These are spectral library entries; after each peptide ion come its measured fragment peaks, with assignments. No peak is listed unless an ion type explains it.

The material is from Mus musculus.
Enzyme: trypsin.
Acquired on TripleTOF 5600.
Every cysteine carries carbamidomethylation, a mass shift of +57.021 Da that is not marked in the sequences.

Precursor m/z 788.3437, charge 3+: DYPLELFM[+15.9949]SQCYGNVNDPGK
211.145 = 8 "PL internal", 251.104 = 58 "a2"
279.100 = 19 "b2", 295.111 = 10 "FM[+15.9949] internal"
301.187 = 100 "y3", 340.190 = 35 "PLE internal"
376.151 = 18 "b3", 416.216 = 24 "y4"
453.274 = 16 "PLEL internal", 489.237 = 22 "b4"
513.223 = 13 "y5-NH3", 530.260 = 47 "y5"
600.270 = 10 "b5-H2O", 618.278 = 37 "b5"
629.330 = 16 "y6", 731.371 = 40 "b6"
743.371 = 33 "y7", 747.377 = 17 "PLELFM[+15.9949] internal"
782.375 = 20 "y8-H2O", 783.361 = 11 "y8-NH3"
800.387 = 74 "y8", 963.472 = 41 "y9"
1025.448 = 33 "b8", 1123.481 = 20 "y10"
1240.570 = 21 "b10", 1338.562 = 24 "y12"
1400.589 = 9 "b11"
Assignment confidence: 99%

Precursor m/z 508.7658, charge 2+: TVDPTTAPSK
173.132 = 79 "a2", 234.143 = 31 "y2"
313.181 = 22 "y3-H2O", 316.147 = 42 "b3"
331.192 = 46 "y3", 402.232 = 32 "y4"
503.276 = 19 "y5", 604.315 = 26 "y6"
701.373 = 75 "y7", 798.395 = 10 "y8-H2O"
816.417 = 100 "y8"
Assignment confidence: 99%

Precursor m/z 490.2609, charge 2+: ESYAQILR
136.073 = 3 "imm(Y)", 271.171 = 14 "y2-NH3"
288.201 = 14 "y2", 352.147 = 3 "a3"
401.284 = 23 "y3", 476.245 = 6 "YAQI internal"
529.338 = 29 "y4", 600.381 = 100 "y5"
763.441 = 19 "y6"
Assignment confidence: 90%

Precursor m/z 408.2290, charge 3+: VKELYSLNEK
136.077 = 100 "imm(Y)", 258.143 = 50 "y2-H2O"
276.155 = 50 "y2", 315.163 = 25 "SLN internal"
390.192 = 50 "y3", 470.297 = 38 "b4"
503.274 = 38 "y4", 590.312 = 100 "y5"
866.460 = 25 "y7"
Assignment confidence: 99%